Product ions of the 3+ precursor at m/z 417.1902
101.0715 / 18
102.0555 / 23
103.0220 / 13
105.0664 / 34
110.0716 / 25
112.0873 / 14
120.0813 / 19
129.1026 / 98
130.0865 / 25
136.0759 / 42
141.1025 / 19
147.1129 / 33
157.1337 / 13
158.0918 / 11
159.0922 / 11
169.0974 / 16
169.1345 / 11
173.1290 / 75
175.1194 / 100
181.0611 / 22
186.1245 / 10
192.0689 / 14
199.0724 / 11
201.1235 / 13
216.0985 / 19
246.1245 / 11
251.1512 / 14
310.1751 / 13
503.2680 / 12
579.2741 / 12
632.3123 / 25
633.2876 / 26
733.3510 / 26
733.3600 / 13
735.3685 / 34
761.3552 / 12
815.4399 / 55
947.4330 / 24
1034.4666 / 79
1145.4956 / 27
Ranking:
* SQSWEERGDR 99%
Molecular formula: C50H76N18O20
Calculated monoisotopic mass: 1248.5483 Da
Share of listed intensity explained: 36%
Protein match: GRB10-interacting GYF protein 2 (GIGYF2, Q6Y7W6)
Species: Homo sapiens
Residues whose order the peaks leave open: S1-Q2, R7-D9
Peak assignments:
y1: 175.1194
y4: 503.2680
y5: 632.3123
y6: 761.3552
y7: 947.4330
y8: 1034.4666
b2: 216.0985
y1-NH3: 158.0918
y9-NH3: 1145.4956
b2-NH3: 199.0724
immonium Q: 101.0715
immonium E: 102.0555
immonium R-NH3: 112.0873
immonium W: 159.0922

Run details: Sampled organism(s): Homo sapiens. The study maps chromatin-bound STAG1 (SA1) interaction partners in HCT116 cells with and without acute auxin-induced RAD21 (cohesin) degradation. SA1 immunoprecipitations from untreated, auxin-treated, control siRNA and SA1 siRNA cells, plus IgG mock pulldowns, were compared by label-free quantification in three biological replicates. Conditions of this sample: strain: HCT116 RAD21-mAID-mClover OsTIR1; material: chromatin-bound protein immunoprecipitate. Proteins were cut into peptides with trypsin. Instrument of acquisition: Q Exactive. Charge deconvolution was applied to those fragments whose charge was readable.